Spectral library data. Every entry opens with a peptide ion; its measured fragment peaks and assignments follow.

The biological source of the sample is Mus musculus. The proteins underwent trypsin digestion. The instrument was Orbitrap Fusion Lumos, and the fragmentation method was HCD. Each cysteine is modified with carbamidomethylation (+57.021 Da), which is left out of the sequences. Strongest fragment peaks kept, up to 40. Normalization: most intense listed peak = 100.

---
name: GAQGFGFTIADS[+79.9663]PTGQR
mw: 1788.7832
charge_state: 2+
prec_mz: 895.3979
x: [175.119,187.144,215.139,223.108,251.103,298.176,314.146,373.152,380.147,398.169,475.227,497.236,522.270,558.302,588.310,610.323,624.315,627.321,649.840,689.359,725.309,742.350,802.443,813.387,901.510,911.366,914.509,926.475,1002.510,1003.515,1027.528,1029.565,1086.590,1174.581,1201.619,1231.610,1280.658,1281.641,1298.669,1435.703]
rel: [10,15,12,42,35,7,5,5,30,6,12,7,5,19,5,7,5,8,60,21,5,7,18,16,11,7,7,7,9,11,15,6,34,5,27,21,15,5,100,6]
assignment: ["y1",null,null,null,null,null,"b4",null,null,null,null,null,null,"y5",null,null,null,"y6-H3PO4",null,null,"y6","y7-H3PO4",null,"y8-H3PO4",null,"y8",null,"y9-H3PO4",null,null,"y10-H3PO4",null,null,"y11-H3PO4",null,"y12-H3PO4",null,null,null,"y14-H3PO4"]
Match confidence: 99%

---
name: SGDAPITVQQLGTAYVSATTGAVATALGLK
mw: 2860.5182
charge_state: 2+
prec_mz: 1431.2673
x: [178.236,183.149,204.086,211.144,227.100,294.181,312.191,317.218,331.122,428.178,430.306,501.340,539.324,541.261,602.395,624.304,642.309,667.370,673.423,723.365,741.387,772.491,781.389,900.554,909.451,997.493,1001.600,1093.578,1102.650,1103.638,1173.680,1260.706,1359.776,1522.845,1593.856,1694.921,1751.938,1752.955,1865.052,1865.975]
rel: [55,35,23,30,25,76,51,34,24,38,26,42,30,33,50,23,39,30,70,51,45,55,22,34,34,26,27,23,44,33,37,95,62,59,44,23,76,100,29,23]
assignment: [null,"internal-PI-CO",null,"internal-PI",null,"internal-PIT-H2O","internal-PIT","y3","b4","b5","y4","y5",null,"b6","y6","b7-H2O","b7",null,"y7","b8-H2O","b8","y8",null,"y10",null,"b10","y11",null,"y12",null,"y13","y14","y15","y16","y17","y18","y19","y19 13C","y20",null]
Match confidence: 99%

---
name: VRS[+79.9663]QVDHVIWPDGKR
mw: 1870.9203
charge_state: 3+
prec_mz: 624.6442
x: [167.080,175.119,178.237,185.092,195.114,199.180,213.086,226.119,227.101,272.171,282.107,360.235,402.709,405.715,419.715,437.699,451.698,483.218,487.238,488.705,501.233,554.814,557.772,572.315,576.275,581.243,585.979,586.315,592.312,682.426,694.293,758.395,765.326,820.367,871.479,902.384,907.384,937.550,953.443,954.436]
rel: [23,57,26,21,18,19,18,21,19,34,21,30,23,26,38,45,95,19,22,32,53,20,28,67,19,21,19,25,27,35,22,100,27,19,69,21,23,38,27,31]
assignment: [null,"y1",null,"internal-PD-CO",null,null,"internal-PD",null,null,null,null,"y3","b7-H3PO4(2+)",null,null,null,"b7(2+)",null,null,null,"b8(2+)",null,"b9(2+)","y5",null,null,null,null,null,null,null,"y6","b6",null,"y7","b7",null,null,null,null]
Match confidence: 90%